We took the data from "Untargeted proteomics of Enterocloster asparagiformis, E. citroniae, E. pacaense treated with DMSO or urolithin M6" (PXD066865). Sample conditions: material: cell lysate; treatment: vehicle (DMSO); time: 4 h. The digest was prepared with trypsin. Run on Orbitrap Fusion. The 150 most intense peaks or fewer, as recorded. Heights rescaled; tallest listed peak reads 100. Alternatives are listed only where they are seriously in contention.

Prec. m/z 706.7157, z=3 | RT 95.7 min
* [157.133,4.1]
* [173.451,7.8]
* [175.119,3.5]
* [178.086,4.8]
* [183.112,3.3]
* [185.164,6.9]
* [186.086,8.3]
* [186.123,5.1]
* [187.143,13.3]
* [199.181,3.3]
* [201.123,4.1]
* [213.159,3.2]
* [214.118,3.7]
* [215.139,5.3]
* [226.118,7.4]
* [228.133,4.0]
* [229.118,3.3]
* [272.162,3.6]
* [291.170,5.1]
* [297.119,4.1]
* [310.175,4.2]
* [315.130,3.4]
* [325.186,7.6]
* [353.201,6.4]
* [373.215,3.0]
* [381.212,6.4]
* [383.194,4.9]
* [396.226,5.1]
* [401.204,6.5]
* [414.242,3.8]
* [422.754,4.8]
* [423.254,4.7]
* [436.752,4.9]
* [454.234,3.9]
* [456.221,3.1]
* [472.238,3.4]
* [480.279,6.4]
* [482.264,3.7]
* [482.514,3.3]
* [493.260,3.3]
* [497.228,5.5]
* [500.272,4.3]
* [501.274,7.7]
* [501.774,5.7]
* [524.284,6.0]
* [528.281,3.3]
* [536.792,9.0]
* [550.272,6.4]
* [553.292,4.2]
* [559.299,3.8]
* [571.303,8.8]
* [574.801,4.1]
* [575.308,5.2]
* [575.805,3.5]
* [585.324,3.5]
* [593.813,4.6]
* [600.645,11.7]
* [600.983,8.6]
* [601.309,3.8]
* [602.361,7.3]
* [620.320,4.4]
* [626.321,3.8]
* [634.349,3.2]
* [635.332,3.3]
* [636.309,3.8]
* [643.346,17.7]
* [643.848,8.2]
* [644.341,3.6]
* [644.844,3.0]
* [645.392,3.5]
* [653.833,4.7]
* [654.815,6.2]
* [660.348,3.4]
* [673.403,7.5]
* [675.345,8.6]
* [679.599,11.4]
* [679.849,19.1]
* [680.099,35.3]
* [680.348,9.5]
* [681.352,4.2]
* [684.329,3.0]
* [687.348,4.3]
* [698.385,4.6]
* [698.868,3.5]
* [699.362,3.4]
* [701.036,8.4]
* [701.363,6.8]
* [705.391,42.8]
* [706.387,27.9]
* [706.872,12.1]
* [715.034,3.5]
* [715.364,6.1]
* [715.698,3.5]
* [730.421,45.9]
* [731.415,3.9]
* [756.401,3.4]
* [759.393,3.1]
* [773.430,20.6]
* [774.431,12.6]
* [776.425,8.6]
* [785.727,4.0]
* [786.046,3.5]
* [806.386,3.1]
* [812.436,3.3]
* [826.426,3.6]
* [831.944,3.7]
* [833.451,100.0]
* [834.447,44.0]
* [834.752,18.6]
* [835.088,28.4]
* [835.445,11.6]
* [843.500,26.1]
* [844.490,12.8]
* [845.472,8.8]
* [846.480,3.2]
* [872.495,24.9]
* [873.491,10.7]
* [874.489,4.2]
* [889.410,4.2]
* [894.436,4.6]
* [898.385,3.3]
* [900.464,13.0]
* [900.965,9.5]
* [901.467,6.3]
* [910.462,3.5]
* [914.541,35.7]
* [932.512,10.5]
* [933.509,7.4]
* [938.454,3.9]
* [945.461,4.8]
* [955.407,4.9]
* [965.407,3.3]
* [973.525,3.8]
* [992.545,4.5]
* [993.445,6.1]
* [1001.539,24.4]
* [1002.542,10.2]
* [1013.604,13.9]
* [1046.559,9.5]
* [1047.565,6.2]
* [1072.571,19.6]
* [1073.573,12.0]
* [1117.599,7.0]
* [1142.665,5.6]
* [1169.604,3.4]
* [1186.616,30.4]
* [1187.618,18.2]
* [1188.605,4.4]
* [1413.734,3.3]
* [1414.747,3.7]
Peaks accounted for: y2 310.175, y3 381.212, y4 480.279, y6++ 353.201, y7 776.425, y8 833.451, y9 932.512, y10 1046.559, y11 1117.599, y11++ 559.299, b6 773.430, b7 872.495, b7++ 436.752, b8 1001.539, b8++ 501.274, b9 1072.571, b9++ 536.792, b10 1186.616, b10++ 593.813, b11++ 643.346, b13 1413.734, y7-NH3 759.393, b6-NH3 756.401, b9-NH3++ 528.281, b10-NH3 1169.604, b11-H2O++ 634.349, b13-NH3++ 698.868, a2 199.181, prec-NH3+++ 701.036, internal GAP 226.118, internal VGA 228.133, internal EAN-H2O 297.119, internal EAN 315.130, internal PQV 325.186, b8++ M+1 501.774, b11++ M+1 643.848, b6 M+1 774.431, y8 M+1 834.447, y8 M+2 835.445, b7 M+1 873.491, b7 M+2 874.489, y9 M+1 933.509, b8 M+1 1002.542, y10 M+1 1047.565, b9 M+1 1073.573, b10 M+1 1187.618, b13 M+1 1414.747
Match: LLREFNVEANVGAPQVAYK
Posterior probability: 99%
Precursor mass error: -0.8 ppm
Backbone bonds with an ion: 11 of 18
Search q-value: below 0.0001